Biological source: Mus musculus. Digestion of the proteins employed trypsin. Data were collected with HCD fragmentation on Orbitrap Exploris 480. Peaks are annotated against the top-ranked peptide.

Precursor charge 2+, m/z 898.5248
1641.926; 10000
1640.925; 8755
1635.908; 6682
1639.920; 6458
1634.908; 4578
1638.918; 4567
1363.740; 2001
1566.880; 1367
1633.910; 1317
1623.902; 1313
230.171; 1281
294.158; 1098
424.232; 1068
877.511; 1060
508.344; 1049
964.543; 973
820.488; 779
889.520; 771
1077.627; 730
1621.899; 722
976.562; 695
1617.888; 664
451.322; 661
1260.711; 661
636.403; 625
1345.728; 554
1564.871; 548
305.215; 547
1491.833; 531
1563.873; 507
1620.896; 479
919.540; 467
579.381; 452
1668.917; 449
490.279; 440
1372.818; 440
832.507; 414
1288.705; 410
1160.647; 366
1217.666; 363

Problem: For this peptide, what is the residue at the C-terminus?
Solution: K, lysine.

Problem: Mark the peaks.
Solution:
451.322 y1 +K[+304.2071]
508.344 y2 +G
579.381 y3 +A
636.403 y4 +G
820.488 y6 +PS
877.511 y7 +G
964.543 y8 +S
1077.627 y9 +L
1372.818 y12 +PVV
424.232 b4
832.507 b8
919.540 b9 +S
976.562 b10 +G
1160.647 b12 +PS
1217.666 b13 +G
1288.705 b14 +A
1345.728 b15 +G
1260.711 a14
889.520 parent-H2O²⁺
305.215 tag ion

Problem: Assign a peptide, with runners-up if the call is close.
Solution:
#1 [+42.0106]-AGPRPVVLSGPSGAGK[+304.2071] 0.99